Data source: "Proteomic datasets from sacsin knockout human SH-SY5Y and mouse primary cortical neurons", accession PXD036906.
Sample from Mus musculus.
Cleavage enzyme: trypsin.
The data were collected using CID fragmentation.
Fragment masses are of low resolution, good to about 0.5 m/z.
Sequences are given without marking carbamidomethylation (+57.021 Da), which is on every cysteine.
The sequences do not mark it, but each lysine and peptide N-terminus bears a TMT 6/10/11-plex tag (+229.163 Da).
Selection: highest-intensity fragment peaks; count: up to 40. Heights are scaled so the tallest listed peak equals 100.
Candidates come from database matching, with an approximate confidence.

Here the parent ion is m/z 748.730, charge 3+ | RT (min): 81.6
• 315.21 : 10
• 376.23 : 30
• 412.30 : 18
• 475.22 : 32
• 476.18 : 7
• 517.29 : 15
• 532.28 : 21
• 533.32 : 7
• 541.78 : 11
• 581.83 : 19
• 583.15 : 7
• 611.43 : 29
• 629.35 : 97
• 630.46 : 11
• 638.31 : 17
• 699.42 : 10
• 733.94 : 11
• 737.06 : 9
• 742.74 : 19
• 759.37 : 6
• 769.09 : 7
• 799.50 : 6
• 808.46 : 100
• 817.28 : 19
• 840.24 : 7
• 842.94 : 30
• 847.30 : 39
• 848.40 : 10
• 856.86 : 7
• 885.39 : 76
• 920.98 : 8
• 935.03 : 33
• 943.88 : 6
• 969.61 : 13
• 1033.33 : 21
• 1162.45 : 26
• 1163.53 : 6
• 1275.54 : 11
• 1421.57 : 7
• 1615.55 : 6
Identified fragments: 376.23 is y1 +K; 475.22 is y2 +V; 532.28 is y3 +G; 629.35 is y4 +P; 315.21 is y4++; 541.78 is y8++; 699.42 is y10++ +WE; 847.30 is b6; 1033.33 is b7 +W; 517.29 is b7++; 1162.45 is b8 +E; 581.83 is b8++; 1275.54 is b9 +I; 638.31 is b9++; 1615.55 is b12 +ENN(-nh3); 808.46 is b12++; 856.86 is b13++ +P; 885.39 is b14++ +G; 935.03 is b15++ +V; 799.50 is b12-H2O++; 742.74 is p-H2O+++; 476.18 is y2 M+1; 533.32 is y3 M+1; 630.46 is y4 M+1; 848.40 is b6 M+1; 1163.53 is b8 M+1
Peptide candidates:
1. GFNEGLWEIENN(-nh3)PGVK [very low, 35%]
2. GFNEGLWEIEN(-nh3)NPGVK [very low, 35%]
The peaks do not settle the modification site.
Measured neutral mass: 2243.168 Da